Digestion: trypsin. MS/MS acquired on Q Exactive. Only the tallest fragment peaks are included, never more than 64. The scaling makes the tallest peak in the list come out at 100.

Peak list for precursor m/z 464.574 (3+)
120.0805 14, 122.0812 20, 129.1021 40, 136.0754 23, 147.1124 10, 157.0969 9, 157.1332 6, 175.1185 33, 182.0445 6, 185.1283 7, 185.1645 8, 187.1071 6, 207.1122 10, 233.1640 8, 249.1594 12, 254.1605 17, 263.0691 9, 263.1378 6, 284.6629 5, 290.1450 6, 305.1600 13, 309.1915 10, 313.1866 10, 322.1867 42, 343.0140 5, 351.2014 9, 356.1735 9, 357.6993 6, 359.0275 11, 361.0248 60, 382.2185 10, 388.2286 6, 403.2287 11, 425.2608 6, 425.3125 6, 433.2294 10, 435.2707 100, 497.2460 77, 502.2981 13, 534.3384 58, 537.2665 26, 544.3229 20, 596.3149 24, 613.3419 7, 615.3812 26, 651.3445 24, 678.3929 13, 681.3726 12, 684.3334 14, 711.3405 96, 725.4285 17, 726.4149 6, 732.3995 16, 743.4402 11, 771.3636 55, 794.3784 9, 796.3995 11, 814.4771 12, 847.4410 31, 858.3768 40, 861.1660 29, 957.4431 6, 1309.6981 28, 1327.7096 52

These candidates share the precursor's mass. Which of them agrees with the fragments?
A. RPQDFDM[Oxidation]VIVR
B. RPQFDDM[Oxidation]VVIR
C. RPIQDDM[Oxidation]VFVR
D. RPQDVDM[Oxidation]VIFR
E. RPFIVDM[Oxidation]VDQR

D, namely RPQDVDM[Oxidation]VIFR. Matched b and y ions stand at 4 for A, 3 for B, 2 for C, 14 for D and 2 for E.

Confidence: confident, 99%
Assignments:
175.1185 → y1 +R
322.1867 → y2 +F
435.2707 → y3 +I
534.3384 → y4 +V
681.3726 → y5 +M[Oxidation]
796.3995 → y6 +D
254.1605 → b2 +RP
382.2185 → b3 +Q
497.2460 → b4 +D
596.3149 → b5 +V
711.3405 → b6 +D
356.1735 → b6++
858.3768 → b7 +M[Oxidation]
957.4431 → b8 +V
305.1600 → y2-NH3
732.3995 → y6-CH4SO
290.1450 → b5-NH3++
794.3784 → b7-CH4SO
263.0691 → DM[Oxidation] internal
120.0805 → Imm-F
Looks chimeric with: LAQLVIDR, 2+, precursor 464.28. Ions: b2 185.1283, b3 313.1866, y3 403.2287, y4 502.2981, y5 615.3812, y6 743.4402, y7 814.4771